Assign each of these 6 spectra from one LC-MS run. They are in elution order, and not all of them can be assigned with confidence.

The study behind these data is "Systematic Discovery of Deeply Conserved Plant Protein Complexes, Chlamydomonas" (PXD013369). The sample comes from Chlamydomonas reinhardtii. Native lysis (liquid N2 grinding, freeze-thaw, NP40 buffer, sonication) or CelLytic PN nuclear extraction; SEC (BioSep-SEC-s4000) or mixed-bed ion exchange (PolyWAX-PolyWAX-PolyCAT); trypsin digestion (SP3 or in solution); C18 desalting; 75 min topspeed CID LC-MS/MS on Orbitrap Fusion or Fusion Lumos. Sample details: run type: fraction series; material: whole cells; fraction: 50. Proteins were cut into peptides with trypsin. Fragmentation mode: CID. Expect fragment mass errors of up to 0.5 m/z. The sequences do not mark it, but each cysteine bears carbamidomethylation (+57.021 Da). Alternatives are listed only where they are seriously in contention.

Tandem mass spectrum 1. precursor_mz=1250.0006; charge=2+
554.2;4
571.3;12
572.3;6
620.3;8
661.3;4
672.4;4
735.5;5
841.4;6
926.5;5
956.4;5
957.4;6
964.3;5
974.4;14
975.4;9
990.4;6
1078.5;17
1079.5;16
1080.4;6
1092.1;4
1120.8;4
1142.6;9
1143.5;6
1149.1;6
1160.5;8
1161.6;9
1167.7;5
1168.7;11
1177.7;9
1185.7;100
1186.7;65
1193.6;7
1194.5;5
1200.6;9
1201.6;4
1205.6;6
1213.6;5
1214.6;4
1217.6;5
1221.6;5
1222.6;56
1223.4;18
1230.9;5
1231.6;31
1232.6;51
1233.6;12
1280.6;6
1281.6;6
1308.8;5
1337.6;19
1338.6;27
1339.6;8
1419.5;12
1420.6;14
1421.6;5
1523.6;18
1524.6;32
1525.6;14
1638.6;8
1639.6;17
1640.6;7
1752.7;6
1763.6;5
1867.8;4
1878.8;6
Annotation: 620.3 (y(5)), 735.5 (y(6) +D), 964.3 (y(9) +GGD), 1078.5 (y(11) +GG), 1193.6 (y(12) +D), 1280.6 (y(13) +S), 1337.6 (y(14) +G), 1523.6 (y(15) +W), 1638.6 (y(16) +D), 1205.6 (y(27)++), 974.4 (b(13)), 1160.5 (b(14) +W), 1217.6 (b(15) +G), 1419.5 (b(17) +SD), 841.4 (b(12)-H2O), 956.4 (b(13)-H2O), 1142.6 (b(14)-H2O), 975.4 (b(13) isotope), 1194.5 (y(12) isotope), 1281.6 (y(13) isotope)
ID: SGGGGGGGGSDLDWGSDGGGGDDYQPGR at M+2, probable, 90%

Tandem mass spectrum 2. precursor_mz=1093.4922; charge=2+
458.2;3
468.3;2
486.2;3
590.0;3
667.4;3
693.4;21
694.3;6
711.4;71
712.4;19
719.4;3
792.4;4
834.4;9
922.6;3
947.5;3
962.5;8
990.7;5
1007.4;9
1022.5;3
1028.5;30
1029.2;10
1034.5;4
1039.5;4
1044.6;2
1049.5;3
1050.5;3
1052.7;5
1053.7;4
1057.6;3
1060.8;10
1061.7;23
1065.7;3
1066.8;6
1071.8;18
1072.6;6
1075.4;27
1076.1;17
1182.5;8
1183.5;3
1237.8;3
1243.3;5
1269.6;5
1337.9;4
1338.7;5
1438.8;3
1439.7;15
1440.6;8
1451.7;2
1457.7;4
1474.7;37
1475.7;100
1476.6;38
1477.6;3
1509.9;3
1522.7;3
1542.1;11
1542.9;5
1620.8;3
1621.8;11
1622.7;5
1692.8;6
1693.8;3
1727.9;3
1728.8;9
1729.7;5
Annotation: 1475.7 (y(15)), 1728.8 (y(18) +PGV), 458.2 (b(4)), 711.4 (b(7) +PGV), 1034.5 (b(10) +PPE), 1451.7 (b(14)), 1522.7 (b(15) +A), 1621.8 (b(16) +V), 1692.8 (b(17) +A), 1457.7 (y(15)-H2O), 693.4 (b(7)-H2O), 712.4 (b(7) isotope), 1476.6 (y(15) isotope), 1622.7 (b(16) isotope), 1693.8 (b(17) isotope), 1729.7 (y(18) isotope)
ID: MTPQPGVPPEECGAAVAAESST, probable, 90%

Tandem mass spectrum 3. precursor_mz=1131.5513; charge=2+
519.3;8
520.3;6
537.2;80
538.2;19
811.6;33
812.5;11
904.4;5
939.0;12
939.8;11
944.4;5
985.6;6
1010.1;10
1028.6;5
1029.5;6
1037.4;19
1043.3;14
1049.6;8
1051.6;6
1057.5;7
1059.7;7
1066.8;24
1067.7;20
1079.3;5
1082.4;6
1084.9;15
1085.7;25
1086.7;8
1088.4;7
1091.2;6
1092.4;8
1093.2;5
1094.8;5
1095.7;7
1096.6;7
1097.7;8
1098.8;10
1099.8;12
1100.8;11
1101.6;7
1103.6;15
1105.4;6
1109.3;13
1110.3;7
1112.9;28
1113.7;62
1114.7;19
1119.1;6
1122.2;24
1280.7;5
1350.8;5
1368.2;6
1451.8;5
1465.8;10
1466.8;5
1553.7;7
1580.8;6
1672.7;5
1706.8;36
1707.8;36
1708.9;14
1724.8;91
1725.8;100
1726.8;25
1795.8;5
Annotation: 537.2 (y(5)), 1465.8 (y(12)), 811.6 (y(13)++ +R), 1066.8 (y(17)++), 1724.8 (b(13)), 1795.8 (b(14) +A), 519.3 (y(5)-H2O), 1101.6 (b(8)-H2O), 1706.8 (b(13)-H2O), 1122.2 (precursor-H2O++), 538.2 (y(5) isotope), 1466.8 (y(12) isotope), 1707.8 (b(13)-H2O isotope), 1725.8 (b(13) isotope)
ID: EFFTDRWHYTIIDAPGHR at M+1, uncertain, 55%

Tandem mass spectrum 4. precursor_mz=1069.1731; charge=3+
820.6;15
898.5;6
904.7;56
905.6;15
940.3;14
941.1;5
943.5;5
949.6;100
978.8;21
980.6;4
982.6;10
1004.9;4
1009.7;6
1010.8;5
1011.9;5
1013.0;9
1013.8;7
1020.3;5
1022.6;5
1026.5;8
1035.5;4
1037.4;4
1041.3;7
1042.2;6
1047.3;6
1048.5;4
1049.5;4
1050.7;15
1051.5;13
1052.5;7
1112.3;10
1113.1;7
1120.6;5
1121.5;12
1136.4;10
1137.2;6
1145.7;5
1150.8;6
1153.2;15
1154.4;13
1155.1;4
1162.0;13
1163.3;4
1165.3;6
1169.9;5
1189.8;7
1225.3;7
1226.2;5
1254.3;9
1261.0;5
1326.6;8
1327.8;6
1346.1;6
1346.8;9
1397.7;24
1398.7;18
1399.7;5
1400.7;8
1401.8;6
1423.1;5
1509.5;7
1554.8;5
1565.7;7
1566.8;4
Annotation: 1400.7 (y(15)), 820.6 (y(18)++ +PAA), 904.7 (y(20)++ +PA), 940.3 (y(21)++ +A), 1189.8 (y(28)++), 1225.3 (y(29)++ +A), 898.5 (b(11)), 1026.5 (b(13) +GA), 1326.6 (b(17)), 1397.7 (b(18) +A), 1565.7 (b(20) +PA), 1327.8 (b(17) isotope), 1398.7 (b(18) isotope), 1401.8 (y(15) isotope), 1566.8 (b(20) isotope)
ID: EAAAAEAAAAAGAGGDAAPAPAAPAELAENAAGDAGSK at M+1, uncertain, 55%

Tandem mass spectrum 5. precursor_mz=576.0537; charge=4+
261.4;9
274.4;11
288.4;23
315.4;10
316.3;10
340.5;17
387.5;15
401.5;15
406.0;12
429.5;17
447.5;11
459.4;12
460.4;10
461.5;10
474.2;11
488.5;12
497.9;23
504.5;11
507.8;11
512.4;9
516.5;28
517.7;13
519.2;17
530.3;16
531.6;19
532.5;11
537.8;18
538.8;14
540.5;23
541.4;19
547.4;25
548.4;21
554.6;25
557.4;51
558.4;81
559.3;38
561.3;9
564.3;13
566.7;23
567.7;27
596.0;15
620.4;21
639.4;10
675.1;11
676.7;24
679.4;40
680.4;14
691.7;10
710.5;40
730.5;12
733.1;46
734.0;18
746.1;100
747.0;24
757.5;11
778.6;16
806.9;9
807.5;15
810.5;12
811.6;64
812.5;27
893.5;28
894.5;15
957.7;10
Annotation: 679.4 (y(5)), 810.5 (y(6) +M), 710.5 (b(15)++), 746.1 (b(16)++ +A), 811.6 (b(17)++ +M), 957.7 (b(19)++ +YE), 675.1 (b(14)++ or y(12)++), 680.4 (y(5) isotope)
ID: KVSGPVVVADHMAGAAMYELVR at M+1, secure, 99%

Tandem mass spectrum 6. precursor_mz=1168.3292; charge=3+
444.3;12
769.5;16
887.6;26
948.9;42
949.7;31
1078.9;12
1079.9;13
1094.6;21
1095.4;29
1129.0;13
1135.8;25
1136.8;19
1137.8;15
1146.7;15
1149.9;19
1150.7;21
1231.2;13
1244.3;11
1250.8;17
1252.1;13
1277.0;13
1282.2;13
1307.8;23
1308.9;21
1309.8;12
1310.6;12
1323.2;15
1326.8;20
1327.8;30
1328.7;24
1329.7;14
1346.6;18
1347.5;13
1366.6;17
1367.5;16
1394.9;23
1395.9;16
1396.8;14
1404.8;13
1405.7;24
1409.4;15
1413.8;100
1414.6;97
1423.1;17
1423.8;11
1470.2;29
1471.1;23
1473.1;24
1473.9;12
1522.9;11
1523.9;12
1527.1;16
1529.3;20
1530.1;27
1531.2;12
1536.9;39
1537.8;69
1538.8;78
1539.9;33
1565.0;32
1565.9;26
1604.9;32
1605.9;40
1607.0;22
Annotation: 444.3 (y(4)), 769.5 (y(7) +LVL), 1078.9 (y(10) +PIV), 1135.8 (y(11) +G), 1250.8 (y(12) +D), 1307.8 (y(13) +G), 1394.9 (y(14) +S), 1522.9 (y(15) +Q), 948.9 (y(18)++ +PYL), 1413.8 (y(27)++), 1470.2 (y(28)++ +L), 1527.1 (y(29)++ +L), 1605.9 (b(15)), 1473.1 (b(28)++), 1529.3 (b(29)++ +L), 1565.0 (b(30)++ +A), 1150.7 (a(11)), 1136.8 (y(11) isotope), 1308.9 (y(13) isotope), 1395.9 (y(14) isotope), 1523.9 (y(15) isotope), 1607.0 (b(15) isotope)
ID: TLAYLLPAVVHIN[Deamidated]AQPYLQSGDGPIVLVLAPTR at M+2, uncertain, 45%; alternatively TLAYLLPAVVHINAQ[Deamidated]PYLQSGDGPIVLVLAPTR at M+2, outside chance, 25%; alternatively TLAYLLPAVVHINAQPYLQ[Deamidated]SGDGPIVLVLAPTR at M+2, outside chance, 15%